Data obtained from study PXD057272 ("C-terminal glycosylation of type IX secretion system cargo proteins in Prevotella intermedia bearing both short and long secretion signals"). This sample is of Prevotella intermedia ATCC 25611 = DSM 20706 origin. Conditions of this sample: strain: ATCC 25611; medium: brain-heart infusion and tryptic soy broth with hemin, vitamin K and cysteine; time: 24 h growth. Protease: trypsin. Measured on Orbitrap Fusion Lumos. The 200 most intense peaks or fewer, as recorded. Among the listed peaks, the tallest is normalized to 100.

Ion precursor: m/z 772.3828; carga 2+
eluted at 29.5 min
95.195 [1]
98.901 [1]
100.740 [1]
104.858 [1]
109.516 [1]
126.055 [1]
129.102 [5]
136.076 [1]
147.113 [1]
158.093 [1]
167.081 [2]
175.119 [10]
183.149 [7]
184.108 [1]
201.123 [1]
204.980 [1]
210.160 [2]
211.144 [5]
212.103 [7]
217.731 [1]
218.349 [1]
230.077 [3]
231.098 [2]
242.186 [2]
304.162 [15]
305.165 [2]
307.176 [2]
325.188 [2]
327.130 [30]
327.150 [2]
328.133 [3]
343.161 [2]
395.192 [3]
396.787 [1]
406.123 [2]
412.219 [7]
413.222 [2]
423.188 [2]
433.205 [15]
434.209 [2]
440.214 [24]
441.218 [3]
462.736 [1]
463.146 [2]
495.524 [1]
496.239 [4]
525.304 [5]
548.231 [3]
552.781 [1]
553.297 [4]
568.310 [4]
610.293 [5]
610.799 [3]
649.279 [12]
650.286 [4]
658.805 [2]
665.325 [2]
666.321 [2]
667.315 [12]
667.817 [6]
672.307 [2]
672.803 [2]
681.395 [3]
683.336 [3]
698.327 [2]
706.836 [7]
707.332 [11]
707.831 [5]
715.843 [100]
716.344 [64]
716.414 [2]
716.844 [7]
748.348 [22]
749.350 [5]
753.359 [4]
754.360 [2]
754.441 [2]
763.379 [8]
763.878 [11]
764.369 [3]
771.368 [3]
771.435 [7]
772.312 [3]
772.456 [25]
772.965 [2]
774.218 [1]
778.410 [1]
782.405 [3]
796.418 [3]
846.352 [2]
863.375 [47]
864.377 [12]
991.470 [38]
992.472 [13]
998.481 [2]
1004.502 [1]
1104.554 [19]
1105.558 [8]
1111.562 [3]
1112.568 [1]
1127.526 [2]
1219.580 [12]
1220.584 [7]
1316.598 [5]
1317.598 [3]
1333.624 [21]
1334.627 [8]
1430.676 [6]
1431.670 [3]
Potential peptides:
- IPNDLKDVTDEER 0.99
Calculated mass: 1542.7526 Da; Precursor mass error: -1.0 ppm; Share of listed intensity explained: 87%; Bond coverage: 12 of 12; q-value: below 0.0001; Observed mass: 1542.751 Da; Stretches of unproven order: none
Annotation:
m/z 158.093: y1-NH3+
m/z 175.119: y1+
m/z 183.149: a2+
m/z 184.108: internal PN-CO
m/z 201.123: internal VT
m/z 211.144: b2+
m/z 212.103: internal PN
m/z 230.077: internal ND
m/z 242.186: internal LK
m/z 304.162: y2+
m/z 305.165: y2+ 13C
m/z 307.176: b3-H2O+
m/z 325.188: b3+
m/z 327.130: internal PND
m/z 328.133: internal PND 13C
m/z 343.161: internal NDL
m/z 412.219: a4+
m/z 413.222: a4+ 13C
m/z 423.188: b4-NH3+
m/z 433.205: y3+
m/z 434.209: y3+ 13C
m/z 440.214: b4+
m/z 441.218: b4+ 13C
m/z 496.239: y8++
m/z 525.304: a5+
m/z 548.231: y4+
m/z 552.781: y9++
m/z 553.297: b5+
m/z 568.310: internal PNDLK
m/z 610.293: y10++
m/z 610.799: y10++ 13C
m/z 649.279: y5+
m/z 650.286: y5+ 13C
m/z 658.805: y11-NH3++
m/z 667.315: y11++
m/z 667.817: y11++ 13C
m/z 681.395: b6+
m/z 683.336: internal PNDLKD
m/z 706.836: y12-H2O++
m/z 707.332: y12-NH3++
m/z 707.831: y12-NH3++ 13C
m/z 715.843: y12++
m/z 716.344: y12++ 13C
m/z 716.844: y12++ 13C2
m/z 748.348: y6+
m/z 749.350: y6+ 13C
m/z 763.379: parent-H2O++
m/z 763.878: parent-NH3++
m/z 778.410: b7-H2O+
m/z 796.418: b7+
m/z 846.352: y7-NH3+
m/z 863.375: y7+
m/z 864.377: y7+ 13C
m/z 991.470: y8+
m/z 992.472: y8+ 13C
m/z 1104.554: y9+
m/z 1105.558: y9+ 13C
m/z 1111.562: b10+
m/z 1112.568: b10+ 13C
m/z 1219.580: y10+
m/z 1220.584: y10+ 13C
m/z 1316.598: y11-NH3+
m/z 1317.598: y11-NH3+ 13C
m/z 1333.624: y11+
m/z 1334.627: y11+ 13C
m/z 1430.676: y12+
m/z 1431.670: y12+ 13C